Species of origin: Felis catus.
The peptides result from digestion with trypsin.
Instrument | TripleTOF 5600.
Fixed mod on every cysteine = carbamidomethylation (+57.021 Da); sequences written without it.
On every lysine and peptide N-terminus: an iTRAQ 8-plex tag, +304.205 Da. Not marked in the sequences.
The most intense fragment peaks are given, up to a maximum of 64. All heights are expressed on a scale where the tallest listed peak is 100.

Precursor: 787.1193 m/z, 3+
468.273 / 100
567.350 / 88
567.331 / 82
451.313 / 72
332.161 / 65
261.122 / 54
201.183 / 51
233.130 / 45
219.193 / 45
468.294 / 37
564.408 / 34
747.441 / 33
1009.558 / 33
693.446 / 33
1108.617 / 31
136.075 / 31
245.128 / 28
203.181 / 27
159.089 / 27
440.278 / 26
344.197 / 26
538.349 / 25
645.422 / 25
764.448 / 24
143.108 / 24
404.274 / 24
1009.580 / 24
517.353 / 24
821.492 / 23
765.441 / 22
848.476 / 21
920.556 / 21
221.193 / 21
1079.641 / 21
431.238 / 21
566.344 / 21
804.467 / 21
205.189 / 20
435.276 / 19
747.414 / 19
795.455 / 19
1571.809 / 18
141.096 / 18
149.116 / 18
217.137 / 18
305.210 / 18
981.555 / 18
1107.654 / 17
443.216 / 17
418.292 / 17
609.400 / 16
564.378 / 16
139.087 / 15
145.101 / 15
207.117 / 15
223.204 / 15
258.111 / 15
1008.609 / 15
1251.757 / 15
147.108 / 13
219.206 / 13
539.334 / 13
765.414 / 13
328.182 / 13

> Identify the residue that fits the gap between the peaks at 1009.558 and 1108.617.
Observed difference: 99.059. Matching residue: valine (V). Residue mass: 99.068.

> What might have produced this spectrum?
YVPTPFVPYAVQELK
ID confidence: 99%

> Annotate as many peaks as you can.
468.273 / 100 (b1)
567.350 / 88 (b2)
567.331 / 82 (unassigned)
451.313 / 72 (y1)
332.161 / 65 (int. PYA)
261.122 / 54 (unassigned)
201.183 / 51 (unassigned)
233.130 / 45 (unassigned)
219.193 / 45 (unassigned)
468.294 / 37 (unassigned)
564.408 / 34 (y2)
747.441 / 33 (b4-H2O)
1009.558 / 33 (b6)
693.446 / 33 (y3)
1108.617 / 31 (b7)
136.075 / 31 (immonium Y)
245.128 / 28 (unassigned)
203.181 / 27 (unassigned)
159.089 / 27 (unassigned)
440.278 / 26 (a1)
344.197 / 26 (int. PFV)
538.349 / 25 (unassigned)
645.422 / 25 (unassigned)
764.448 / 24 (unassigned)
143.108 / 24 (unassigned)
404.274 / 24 (unassigned)
1009.580 / 24 (unassigned)
517.353 / 24 (unassigned)
821.492 / 23 (y4)
765.441 / 22 (b4)
848.476 / 21 (y12++)
920.556 / 21 (y5)
221.193 / 21 (unassigned)
1079.641 / 21 (unassigned)
431.238 / 21 (unassigned)
566.344 / 21 (unassigned)
804.467 / 21 (y4-NH3)
205.189 / 20 (unassigned)
435.276 / 19 (unassigned)
747.414 / 19 (unassigned)
795.455 / 19 (unassigned)
1571.809 / 18 (unassigned)
141.096 / 18 (unassigned)
149.116 / 18 (unassigned)
217.137 / 18 (unassigned)
305.210 / 18 (cleaved tag)
981.555 / 18 (unassigned)
1107.654 / 17 (unassigned)
443.216 / 17 (unassigned)
418.292 / 17 (unassigned)
609.400 / 16 (unassigned)
564.378 / 16 (unassigned)
139.087 / 15 (unassigned)
145.101 / 15 (unassigned)
207.117 / 15 (unassigned)
223.204 / 15 (unassigned)
258.111 / 15 (unassigned)
1008.609 / 15 (unassigned)
1251.757 / 15 (unassigned)
147.108 / 13 (unassigned)
219.206 / 13 (unassigned)
539.334 / 13 (unassigned)
765.414 / 13 (unassigned)
328.182 / 13 (unassigned)

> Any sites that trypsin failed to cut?
No site was missed.